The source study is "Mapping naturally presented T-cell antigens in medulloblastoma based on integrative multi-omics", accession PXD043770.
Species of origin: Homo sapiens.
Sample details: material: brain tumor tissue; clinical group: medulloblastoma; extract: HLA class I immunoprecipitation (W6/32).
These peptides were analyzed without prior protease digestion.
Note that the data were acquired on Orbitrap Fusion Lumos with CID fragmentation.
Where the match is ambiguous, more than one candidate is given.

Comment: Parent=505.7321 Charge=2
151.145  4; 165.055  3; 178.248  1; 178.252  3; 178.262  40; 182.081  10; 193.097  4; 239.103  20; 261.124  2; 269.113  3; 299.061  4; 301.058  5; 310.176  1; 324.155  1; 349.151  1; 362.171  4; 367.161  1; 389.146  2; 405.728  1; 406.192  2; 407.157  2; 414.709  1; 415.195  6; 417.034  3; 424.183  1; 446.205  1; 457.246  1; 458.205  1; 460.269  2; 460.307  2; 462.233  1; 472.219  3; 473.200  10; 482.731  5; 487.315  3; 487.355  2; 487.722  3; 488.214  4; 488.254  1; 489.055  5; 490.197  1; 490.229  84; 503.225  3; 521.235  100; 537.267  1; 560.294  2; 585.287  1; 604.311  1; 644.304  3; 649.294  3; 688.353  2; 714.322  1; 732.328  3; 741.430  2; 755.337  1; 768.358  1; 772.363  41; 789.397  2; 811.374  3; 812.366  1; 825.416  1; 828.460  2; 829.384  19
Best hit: YPTQPGQGY
Estimated confidence: firm
Runners-up: none found
Modifications: none; Chemical formula: C46H63N11O15; Theoretical neutral mass: 1009.4505 Da; Precursor error: -0.9 ppm; Share of listed intensity explained: 69%; Backbone bonds with an ion: 7 of 8; Protein: RNA-binding protein FUS (FUS, P35637); Residues: 17-25; Neutral mass: 1009.450 Da; Residues the ladder does not order: Y1-P2
Explained peaks: 521.235 y5; 490.229 b4; 772.363 b7; 239.103 y2; 829.384 b8; 473.200 b4-NH3; 182.081 y1; 362.171 b3; 472.219 b4-H2O; 649.294 y6; 644.304 b6; 811.374 b8-H2O; 732.328 y7-H2O; 261.124 b2; 407.157 y4-NH3; 367.161 y3; 424.183 y4; 462.233 a4; 349.151 y3-H2O; 755.337 b7-NH3